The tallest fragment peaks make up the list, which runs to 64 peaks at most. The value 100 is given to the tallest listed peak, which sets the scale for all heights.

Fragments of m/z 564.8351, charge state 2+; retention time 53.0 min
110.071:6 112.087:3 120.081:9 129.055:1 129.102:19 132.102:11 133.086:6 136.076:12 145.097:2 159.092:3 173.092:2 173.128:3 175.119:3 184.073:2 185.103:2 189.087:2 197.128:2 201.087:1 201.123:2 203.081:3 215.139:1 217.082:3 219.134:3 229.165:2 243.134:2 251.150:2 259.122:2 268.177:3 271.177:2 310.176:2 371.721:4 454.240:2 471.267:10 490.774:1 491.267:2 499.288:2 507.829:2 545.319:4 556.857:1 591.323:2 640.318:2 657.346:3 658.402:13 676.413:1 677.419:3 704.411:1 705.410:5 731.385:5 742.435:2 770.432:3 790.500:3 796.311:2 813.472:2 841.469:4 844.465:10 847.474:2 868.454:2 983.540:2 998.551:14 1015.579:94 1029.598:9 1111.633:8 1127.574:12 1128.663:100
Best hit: KRADWLARL (confident)
Modifications: none
Elemental formula: C51H85N17O12
Theoretical neutral mass: 1127.6564 Da
Backbone bonds with an ion: 6 of 8
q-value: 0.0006
Taxon: Homo sapiens
Stretches of unproven order: K1-R2, A3-D4
Peak labels:
112.087,immonium R-NH3
132.102,y1
159.092,immonium W
268.177,b2-NH3
271.177,y2-NH3
454.240,b4-NH3
471.267,b4
490.774,b8-NH3^2
499.288,b8^2
640.318,b5-NH3
657.346,b5
658.402,y5
742.435,a6
770.432,b6
813.472,a7
841.469,b7
844.465,y7
983.540,y8-NH3
1128.663,precursor

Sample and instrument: The sample material stems from Homo sapiens. The sample: material: lung tumor tissue; clinical group: non-small cell lung carcinoma; extract: MHC class I immunoprecipitation (W6/32), eluted peptides. No protease was added before measurement. Mass spectrometer: orbitrap.